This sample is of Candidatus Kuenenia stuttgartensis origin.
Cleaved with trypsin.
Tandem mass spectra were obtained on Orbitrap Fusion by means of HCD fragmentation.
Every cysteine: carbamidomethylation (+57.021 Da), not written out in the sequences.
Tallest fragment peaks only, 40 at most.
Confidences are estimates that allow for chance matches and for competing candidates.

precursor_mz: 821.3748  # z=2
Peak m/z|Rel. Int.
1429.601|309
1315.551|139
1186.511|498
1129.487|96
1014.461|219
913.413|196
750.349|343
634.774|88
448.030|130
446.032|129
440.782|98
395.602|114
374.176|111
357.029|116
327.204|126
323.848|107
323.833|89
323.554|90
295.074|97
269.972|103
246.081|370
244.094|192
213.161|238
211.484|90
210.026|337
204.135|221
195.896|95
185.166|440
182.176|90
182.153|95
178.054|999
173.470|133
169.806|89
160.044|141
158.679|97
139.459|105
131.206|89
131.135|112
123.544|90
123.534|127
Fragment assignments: 204.14 = y2 +GK, 750.35 = y7, 913.41 = y8 +Y, 1014.46 = y9 +T, 1129.49 = y10 +D, 1186.51 = y11 +G, 1315.55 = y12 +E, 1429.60 = y13 +N, 213.16 = b2 +IV, 327.20 = b3 +N, 185.17 = a2
Leading candidate: IVNEGDTYGCDTIGK
Chance of being right: 99%
Formula: C68H108N18O27S
Precursor mass error: -0.1 ppm
Intensity explained: 38%
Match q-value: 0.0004
Organism: Kuenenia stuttgartiensis